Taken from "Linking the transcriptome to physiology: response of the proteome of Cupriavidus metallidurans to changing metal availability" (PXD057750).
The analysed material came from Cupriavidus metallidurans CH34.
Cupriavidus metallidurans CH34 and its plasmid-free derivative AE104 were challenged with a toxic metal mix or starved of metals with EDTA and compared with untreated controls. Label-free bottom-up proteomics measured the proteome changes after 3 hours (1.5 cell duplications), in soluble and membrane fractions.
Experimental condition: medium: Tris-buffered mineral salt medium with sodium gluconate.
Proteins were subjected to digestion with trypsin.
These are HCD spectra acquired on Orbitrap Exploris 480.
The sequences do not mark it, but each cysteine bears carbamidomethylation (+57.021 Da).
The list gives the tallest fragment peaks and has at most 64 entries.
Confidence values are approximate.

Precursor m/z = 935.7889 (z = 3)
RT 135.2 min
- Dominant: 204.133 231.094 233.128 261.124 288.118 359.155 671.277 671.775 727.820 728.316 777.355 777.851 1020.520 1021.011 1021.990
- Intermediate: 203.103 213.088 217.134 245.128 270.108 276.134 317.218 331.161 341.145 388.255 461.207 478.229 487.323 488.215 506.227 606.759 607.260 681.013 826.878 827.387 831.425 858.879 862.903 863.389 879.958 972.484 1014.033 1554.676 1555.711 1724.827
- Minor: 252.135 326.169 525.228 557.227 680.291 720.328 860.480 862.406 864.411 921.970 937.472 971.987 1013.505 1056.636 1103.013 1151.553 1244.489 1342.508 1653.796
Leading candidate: TEGAFPYPPGTGNCHYEVELVVAIGK
Probability: 90%
Molecular formula: C127H189N31O39S | Calculated monoisotopic mass: 2804.3480 Da | Taxon: Cupriavidus metallidurans | Order not fixed by the main ion series: T1-E2, P6-Y7, P9-Y16, E17-V21, G25-K26
Fragment assignments: 204.133 (y2+), 317.218 (y3+), 388.255 (y4+), 487.323 (y5+), 1056.636 (y10+), 971.987 (y18++), 1020.520 (y19++), 231.094 (b2+), 288.118 (b3+), 359.155 (b4+), 506.227 (b5+), 863.389 (b8+), 213.088 (b2-H2O+), 270.108 (b3-H2O+), 341.145 (b4-H2O+), 488.215 (b5-H2O+), 203.103 (a2+), 331.161 (a4+), 478.229 (a5+), 252.135 (int(PPG)), 276.134 (int(GAF))